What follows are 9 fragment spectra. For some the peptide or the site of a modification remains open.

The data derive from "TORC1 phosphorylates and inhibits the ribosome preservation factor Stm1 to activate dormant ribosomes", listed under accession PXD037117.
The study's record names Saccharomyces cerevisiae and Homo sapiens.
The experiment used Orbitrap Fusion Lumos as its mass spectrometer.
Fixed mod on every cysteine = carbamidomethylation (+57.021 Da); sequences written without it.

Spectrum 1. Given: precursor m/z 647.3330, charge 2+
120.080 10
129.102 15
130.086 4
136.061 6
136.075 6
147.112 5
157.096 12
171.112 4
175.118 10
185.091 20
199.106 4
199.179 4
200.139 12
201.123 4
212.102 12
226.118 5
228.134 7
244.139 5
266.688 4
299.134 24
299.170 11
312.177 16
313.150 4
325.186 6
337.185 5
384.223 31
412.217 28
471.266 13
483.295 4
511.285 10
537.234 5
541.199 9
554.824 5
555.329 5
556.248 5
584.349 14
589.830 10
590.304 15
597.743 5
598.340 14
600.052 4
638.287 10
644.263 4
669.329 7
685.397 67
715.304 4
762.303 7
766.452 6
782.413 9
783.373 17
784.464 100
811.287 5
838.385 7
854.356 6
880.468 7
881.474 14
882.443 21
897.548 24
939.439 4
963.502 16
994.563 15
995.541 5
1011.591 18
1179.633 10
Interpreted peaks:
m/z 175.12: y(1)
m/z 783.37: y(6)
m/z 882.44: y(7)
m/z 185.09: b(2)
m/z 299.13: b(3)
m/z 412.22: b(4)
m/z 511.29: b(5)
m/z 244.14: y(2)-H3PO4
m/z 471.27: y(4)-H3PO4
m/z 584.35: y(5)-H3PO4
m/z 685.40: y(6)-H3PO4
m/z 784.46: y(7)-H3PO4
m/z 897.55: y(8)-H3PO4
m/z 1011.59: y(9)-H3PO4
m/z 554.82: y(10)-H3PO4++
m/z 157.10: a(2)
m/z 384.22: a(4)
m/z 483.30: a(5)
m/z 598.34: parent-H3PO4++
m/z 200.14: NI-CO internal
m/z 201.12: VT internal
m/z 212.10: PN internal
m/z 228.13: NI internal
m/z 325.19: PNI internal
m/z 555.33: y(10)-H3PO4++ M+1
What it could be:
1. SPNIVTLNIS(+79.97)R (prob. 0.99)

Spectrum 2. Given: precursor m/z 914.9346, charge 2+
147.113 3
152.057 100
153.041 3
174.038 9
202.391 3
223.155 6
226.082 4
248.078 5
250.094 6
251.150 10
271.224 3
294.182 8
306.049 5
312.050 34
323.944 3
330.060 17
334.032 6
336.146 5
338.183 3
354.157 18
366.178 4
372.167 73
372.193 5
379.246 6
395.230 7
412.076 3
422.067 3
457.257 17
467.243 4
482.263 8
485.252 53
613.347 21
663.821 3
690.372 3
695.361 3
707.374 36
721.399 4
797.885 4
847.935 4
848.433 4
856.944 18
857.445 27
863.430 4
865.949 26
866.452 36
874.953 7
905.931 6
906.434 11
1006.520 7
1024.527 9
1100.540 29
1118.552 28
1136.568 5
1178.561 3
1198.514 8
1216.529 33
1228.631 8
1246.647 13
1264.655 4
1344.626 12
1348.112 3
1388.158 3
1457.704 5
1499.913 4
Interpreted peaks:
m/z 147.11: y(1)
m/z 294.18: y(2)
m/z 395.23: y(3)
m/z 482.26: y(4)
m/z 707.37: y(6)
m/z 1216.53: y(11)
m/z 1344.63: y(12)
m/z 1457.70: y(13)
m/z 797.89: y(14)++
m/z 372.17: b(3)
m/z 485.25: b(4)
m/z 613.35: b(5)
m/z 863.43: y(8)-H3PO4
m/z 1118.55: y(11)-H3PO4
m/z 1198.51: y(11)-H2O
m/z 1246.65: y(12)-H3PO4
m/z 354.16: b(3)-H2O
m/z 467.24: b(4)-H2O
m/z 1024.53: b(10)-H3PO4
m/z 457.26: a(4)
m/z 865.95: parent-H3PO4++
m/z 905.93: parent-H2O++
m/z 223.16: HI-CO internal
m/z 251.15: HI internal
m/z 338.18: SHI internal
m/z 379.25: HIK internal
m/z 866.45: parent-H3PO4++ M+1
m/z 906.43: parent-H2O++ M+1
What it could be:
1. FSHIKPSASS(+79.97)PQSTFK (prob. 0.75)
2. FSHIKPSAS(+79.97)SPQSTFK (prob. 0.20)
3. FSHIKPS(+79.97)ASSPQSTFK (prob. 0.05)

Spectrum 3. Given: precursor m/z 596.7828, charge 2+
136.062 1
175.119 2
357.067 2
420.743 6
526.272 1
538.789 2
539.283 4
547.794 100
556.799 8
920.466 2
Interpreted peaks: none made
What it could be: unknown

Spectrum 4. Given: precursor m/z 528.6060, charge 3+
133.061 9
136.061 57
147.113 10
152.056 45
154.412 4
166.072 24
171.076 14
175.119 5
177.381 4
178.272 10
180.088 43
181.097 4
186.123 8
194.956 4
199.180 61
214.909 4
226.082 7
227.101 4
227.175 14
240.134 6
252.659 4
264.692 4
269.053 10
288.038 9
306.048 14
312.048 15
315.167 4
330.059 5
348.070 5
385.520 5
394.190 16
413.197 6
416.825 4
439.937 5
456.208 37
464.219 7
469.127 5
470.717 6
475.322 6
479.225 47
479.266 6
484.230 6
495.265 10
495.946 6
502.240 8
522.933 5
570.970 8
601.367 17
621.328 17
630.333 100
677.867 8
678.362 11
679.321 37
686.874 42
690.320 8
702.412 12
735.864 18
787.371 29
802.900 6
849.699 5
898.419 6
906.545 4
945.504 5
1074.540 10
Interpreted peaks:
m/z 147.11: y(1)
m/z 475.32: y(4)
m/z 679.32: y(12)++
m/z 735.86: y(13)++
m/z 227.18: b(2)
m/z 601.37: y(6)-H3PO4
m/z 702.41: y(7)-H3PO4
m/z 945.50: y(9)-H3PO4
m/z 1074.54: y(10)-H3PO4
m/z 630.33: y(12)-H3PO4++
m/z 686.87: y(13)-H3PO4++
m/z 199.18: a(2)
m/z 495.95: parent-H3PO4+++
m/z 522.93: parent-NH3+++
m/z 186.12: GK internal
m/z 315.17: GKE internal
What it could be:
1. LLGKENETGS(+79.97)ISKK (prob. 0.70)
2. LLGKENETGSIS(+79.97)KK (prob. 0.15)
3. LLGKENET(+79.97)GSISKK (prob. 0.10)

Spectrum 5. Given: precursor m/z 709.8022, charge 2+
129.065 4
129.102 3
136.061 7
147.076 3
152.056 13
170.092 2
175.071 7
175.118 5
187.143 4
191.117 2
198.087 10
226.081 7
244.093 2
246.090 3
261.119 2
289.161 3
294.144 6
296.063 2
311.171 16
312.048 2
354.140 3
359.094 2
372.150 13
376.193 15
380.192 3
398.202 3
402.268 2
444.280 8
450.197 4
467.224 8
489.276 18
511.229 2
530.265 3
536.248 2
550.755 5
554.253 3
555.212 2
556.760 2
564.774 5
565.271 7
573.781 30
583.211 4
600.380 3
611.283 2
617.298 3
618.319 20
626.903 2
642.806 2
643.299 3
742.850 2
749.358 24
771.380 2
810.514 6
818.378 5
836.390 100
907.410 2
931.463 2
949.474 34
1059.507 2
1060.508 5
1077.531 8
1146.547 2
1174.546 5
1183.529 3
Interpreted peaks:
m/z 175.12: y(1)
m/z 289.16: y(2)
m/z 376.19: y(3)
m/z 489.28: y(4)
m/z 618.32: y(5)
m/z 749.36: y(6)
m/z 836.39: y(7)
m/z 949.47: y(8)
m/z 1077.53: y(9)
m/z 175.07: b(2)
m/z 583.21: b(5)
m/z 818.38: y(7)-H2O
m/z 931.46: y(8)-H2O
m/z 1060.51: y(9)-NH3
m/z 530.27: y(9)-H2O++
m/z 573.78: y(10)-H3PO4++
m/z 617.30: y(11)-H3PO4++
m/z 244.09: b(3)-H3PO4
m/z 372.15: b(4)-H3PO4
m/z 147.08: a(2)
m/z 555.21: a(5)
m/z 296.06: S(+79.97)Q internal
What it could be:
1. SSS(+79.97)QLSMELSNR (prob. 0.99)

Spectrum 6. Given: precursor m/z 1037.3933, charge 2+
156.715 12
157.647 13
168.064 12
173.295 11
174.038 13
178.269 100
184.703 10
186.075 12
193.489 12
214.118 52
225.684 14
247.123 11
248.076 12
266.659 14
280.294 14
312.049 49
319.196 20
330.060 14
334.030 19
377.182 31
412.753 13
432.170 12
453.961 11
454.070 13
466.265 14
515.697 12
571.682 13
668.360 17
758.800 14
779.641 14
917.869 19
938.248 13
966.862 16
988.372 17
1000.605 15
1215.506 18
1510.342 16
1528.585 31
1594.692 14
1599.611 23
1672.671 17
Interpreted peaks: none made
What it could be: unassigned

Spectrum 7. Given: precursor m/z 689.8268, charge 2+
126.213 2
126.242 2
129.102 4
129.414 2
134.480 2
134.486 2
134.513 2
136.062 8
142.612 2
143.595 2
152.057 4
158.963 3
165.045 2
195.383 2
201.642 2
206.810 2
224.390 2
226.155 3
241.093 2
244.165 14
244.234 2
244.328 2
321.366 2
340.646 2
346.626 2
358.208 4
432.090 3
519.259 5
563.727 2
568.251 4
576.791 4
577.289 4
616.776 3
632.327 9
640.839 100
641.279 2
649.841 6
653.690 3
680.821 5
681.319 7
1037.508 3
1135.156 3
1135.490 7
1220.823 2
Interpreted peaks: none made
What it could be: no peptide assigned

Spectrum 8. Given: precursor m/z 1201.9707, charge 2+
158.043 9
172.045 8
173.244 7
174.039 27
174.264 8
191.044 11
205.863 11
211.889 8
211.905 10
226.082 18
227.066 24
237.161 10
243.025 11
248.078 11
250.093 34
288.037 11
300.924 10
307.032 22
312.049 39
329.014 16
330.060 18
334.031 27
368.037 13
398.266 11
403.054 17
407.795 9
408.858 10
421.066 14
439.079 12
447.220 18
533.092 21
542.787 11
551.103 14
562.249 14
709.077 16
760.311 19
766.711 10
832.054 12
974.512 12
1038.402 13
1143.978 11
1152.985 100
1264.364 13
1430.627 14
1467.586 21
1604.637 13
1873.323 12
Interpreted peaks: none made
What it could be: no confident match

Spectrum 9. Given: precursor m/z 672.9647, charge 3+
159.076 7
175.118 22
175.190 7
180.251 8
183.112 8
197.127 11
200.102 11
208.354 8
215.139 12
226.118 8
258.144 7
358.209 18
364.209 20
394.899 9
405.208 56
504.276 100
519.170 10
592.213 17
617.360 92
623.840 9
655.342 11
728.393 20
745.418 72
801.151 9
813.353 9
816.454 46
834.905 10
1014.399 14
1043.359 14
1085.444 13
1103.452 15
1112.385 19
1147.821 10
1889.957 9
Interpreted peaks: none made
What it could be: unassigned